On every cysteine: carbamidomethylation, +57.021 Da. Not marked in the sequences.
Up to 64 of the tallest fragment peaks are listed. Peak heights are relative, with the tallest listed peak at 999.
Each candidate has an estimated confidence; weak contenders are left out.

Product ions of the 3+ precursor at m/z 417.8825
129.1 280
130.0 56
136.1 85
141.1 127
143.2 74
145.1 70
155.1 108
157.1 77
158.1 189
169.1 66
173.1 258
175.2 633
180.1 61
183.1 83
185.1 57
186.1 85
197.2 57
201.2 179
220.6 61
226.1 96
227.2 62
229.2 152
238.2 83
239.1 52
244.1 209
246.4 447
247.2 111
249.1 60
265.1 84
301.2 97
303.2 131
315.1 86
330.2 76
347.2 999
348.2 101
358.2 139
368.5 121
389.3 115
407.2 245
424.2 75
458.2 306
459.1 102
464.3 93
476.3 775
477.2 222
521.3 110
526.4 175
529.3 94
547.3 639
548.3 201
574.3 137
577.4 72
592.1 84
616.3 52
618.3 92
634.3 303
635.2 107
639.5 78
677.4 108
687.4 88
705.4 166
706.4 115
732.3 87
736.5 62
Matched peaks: immonium Y 136.1, y1-H2O 157.1, y1-NH3 158.1, y1 175.2, b2 244.1, y2 246.4, y3-NH3 330.2, y3 347.2, b3 407.2, y4 476.3, y4 isotope 477.2, y5-H2O 529.3, y5 547.3, y5 isotope 548.3, b5 577.4, b6-H2O 616.3, y6 618.3, b6 634.3, b6 isotope 635.2, b7-H2O 687.4, b7 705.4, y8 732.3
Top candidate: KDYIGGAAETAR
Confidence: confident, 99%
PTMs: none | Molecular formula: C53H86N16O19 | Monoisotopic mass: 1250.6255 Da | Error: +0.1 ppm | Cleavages seen: 10 of 11 | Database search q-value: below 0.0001 | Species: Mycolicibacterium smegmatis

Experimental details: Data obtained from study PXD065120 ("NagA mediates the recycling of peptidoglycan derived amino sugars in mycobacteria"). This sample is of Mycolicibacterium smegmatis origin. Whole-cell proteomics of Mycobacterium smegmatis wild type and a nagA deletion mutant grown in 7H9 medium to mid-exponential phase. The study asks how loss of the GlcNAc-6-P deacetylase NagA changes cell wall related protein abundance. The sample: material: whole cells; medium: Middlebrook 7H9; time: mid-exponential phase (OD600 0.8); genotype: nagA deletion mutant. Digested with trypsin. MS instrument: Orbitrap Fusion. Expect fragment mass errors of up to 0.5 m/z.